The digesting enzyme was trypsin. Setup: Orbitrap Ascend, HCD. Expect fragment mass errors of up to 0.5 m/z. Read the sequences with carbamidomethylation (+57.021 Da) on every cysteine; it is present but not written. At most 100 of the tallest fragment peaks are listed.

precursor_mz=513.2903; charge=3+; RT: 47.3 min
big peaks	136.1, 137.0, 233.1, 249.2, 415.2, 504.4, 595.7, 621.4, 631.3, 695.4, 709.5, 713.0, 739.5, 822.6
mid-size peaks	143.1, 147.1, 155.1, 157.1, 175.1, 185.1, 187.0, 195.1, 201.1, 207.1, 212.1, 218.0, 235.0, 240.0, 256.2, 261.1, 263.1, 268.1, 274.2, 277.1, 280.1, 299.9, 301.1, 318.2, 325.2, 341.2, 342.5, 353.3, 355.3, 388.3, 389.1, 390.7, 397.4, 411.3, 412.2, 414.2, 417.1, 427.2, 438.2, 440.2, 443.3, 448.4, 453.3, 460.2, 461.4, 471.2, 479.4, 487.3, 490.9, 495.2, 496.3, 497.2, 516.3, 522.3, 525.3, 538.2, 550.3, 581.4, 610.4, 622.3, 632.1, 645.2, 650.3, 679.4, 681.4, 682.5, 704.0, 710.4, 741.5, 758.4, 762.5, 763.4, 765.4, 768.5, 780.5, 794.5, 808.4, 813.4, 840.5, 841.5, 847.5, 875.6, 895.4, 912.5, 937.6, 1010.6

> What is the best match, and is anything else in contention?
IYADSLK[Label:13C(6)15N(2)]PNIPYK[Label:13C(6)15N(2)]
Certainty: very high, 99%

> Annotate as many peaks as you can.
136.1 immonium Y; 155.1 y1; 249.2 a2; 277.1 b2; 318.2 y2; 415.2 y3; 438.2 y7^2; 550.3 b5; 595.7 y10^2; 631.3 y11^2; 713.0 y12^2; 739.5 y6; 875.6 y7; 1010.6 b9

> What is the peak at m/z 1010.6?
m/z 1010.6 is identified as b9, representing the first 9 residues (IYADSLKPN), charge 1+.

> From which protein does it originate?
Afadin (AFDN, P55196), residues 252 to 264.

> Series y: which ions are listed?
y1, y2, y3, y6, y7, y10, y11 and y12.

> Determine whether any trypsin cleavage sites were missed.
It has none.